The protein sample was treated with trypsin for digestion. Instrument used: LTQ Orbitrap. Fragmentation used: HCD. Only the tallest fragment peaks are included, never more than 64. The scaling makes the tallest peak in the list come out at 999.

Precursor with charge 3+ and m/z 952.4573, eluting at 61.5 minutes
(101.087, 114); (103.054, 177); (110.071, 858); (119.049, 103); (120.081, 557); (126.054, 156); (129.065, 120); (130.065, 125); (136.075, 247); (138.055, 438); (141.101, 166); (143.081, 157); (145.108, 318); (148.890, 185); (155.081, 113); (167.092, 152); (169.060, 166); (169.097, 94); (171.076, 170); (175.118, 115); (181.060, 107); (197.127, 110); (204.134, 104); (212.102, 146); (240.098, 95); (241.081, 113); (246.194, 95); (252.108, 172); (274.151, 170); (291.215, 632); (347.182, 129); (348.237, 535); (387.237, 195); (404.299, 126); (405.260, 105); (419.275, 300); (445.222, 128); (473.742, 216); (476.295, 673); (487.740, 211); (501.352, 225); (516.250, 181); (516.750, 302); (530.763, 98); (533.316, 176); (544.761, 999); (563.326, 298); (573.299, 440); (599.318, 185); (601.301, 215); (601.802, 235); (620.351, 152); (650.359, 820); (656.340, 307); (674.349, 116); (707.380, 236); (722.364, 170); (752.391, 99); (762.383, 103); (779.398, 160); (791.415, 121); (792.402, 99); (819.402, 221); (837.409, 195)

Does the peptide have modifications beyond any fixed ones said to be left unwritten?
Yes, the following: an iTRAQ 4-plex tag on the N-terminus, carbamidomethylation on E3 and an iTRAQ 4-plex tag on K23.

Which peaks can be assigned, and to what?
[(291.215, "y1 +K[iTRAQ4plex]"), (348.237, "y2 +G"), (419.275, "y3 +A"), (476.295, "y4 +G"), (563.326, "y5 +S"), (650.359, "y6 +S"), (779.398, "y7 +E"), (274.151, "b1 +[iTRAQ4plex]-E"), (387.237, "b2 +I"), (573.299, "b3 +E[Carbamidomethyl]"), (674.349, "b4 +T"), (837.409, "b5 +Y"), (487.740, "b6²⁺ +H"), (544.761, "b7²⁺ +N"), (601.301, "b8²⁺ +L"), (722.364, "b10²⁺ +LE"), (762.383, "y7-NH3"), (656.340, "b4-H2O"), (819.402, "b5-H2O"), (129.065, "GA internal"), (252.108, "HN internal"), (110.071, "Imm-H"), (120.081, "Imm-F"), (136.075, "Imm-Y"), (145.108, "tag ion"), (601.802, "b8²⁺ iso1")]

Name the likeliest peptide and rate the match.
[iTRAQ4plex]-EIE[Carbamidomethyl]TYHNLLEGGQEDFESSGAGK[iTRAQ4plex]
How sure: very likely

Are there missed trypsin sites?
None.